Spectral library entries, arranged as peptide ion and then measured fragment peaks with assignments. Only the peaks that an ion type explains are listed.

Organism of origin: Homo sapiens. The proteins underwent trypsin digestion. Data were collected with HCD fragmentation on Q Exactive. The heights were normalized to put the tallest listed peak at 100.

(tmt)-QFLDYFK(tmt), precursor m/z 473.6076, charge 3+
120.081/63.1 = F immonium
136.076/72.9 = Y immonium
229.118/2.5 = int LD
230.170/44.0 = whole tag
262.175/2.0 = y2^2
330.234/20.9 = a1
358.228/84.8 = b1
359.250/2.4 = y1-NH3
376.275/100.0 = y1
477.302/22.6 = a2
488.270/2.9 = b2-NH3
505.297/71.5 = b2
523.344/66.2 = y2
590.387/4.6 = a3
601.353/1.1 = b3-NH3
618.381/13.8 = b3
686.407/10.9 = y3
716.379/1.2 = b4-NH3
733.408/80.4 = b4
801.432/8.4 = y4
868.477/3.5 = a5
896.470/2.6 = b5
Chance of being right: 99%

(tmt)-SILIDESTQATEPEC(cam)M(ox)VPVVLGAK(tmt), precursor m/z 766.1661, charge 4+
197.129/11.3 = int VP
199.108/12.6 = int EP-CO
227.102/29.4 = int EP
229.118/11.8 = int ID
230.113/12.5 = int TQ
230.170/52.8 = whole tag
245.077/25.4 = int DE
317.202/15.0 = b1
376.275/77.4 = y1
387.133/14.5 = int PEC(cam)
430.286/38.8 = b2
447.313/30.2 = y2
504.334/97.1 = y3
543.370/98.6 = b3
617.418/53.3 = y4
656.454/77.9 = b4
716.486/33.7 = y5
771.481/100.0 = b5
815.554/11.7 = y6
900.524/50.8 = b6
912.608/85.7 = y7
969.545/21.6 = b7-H2O
987.555/22.2 = b7
1011.676/11.0 = y8
1070.594/14.8 = b8-H2O
Chance of being right: 90%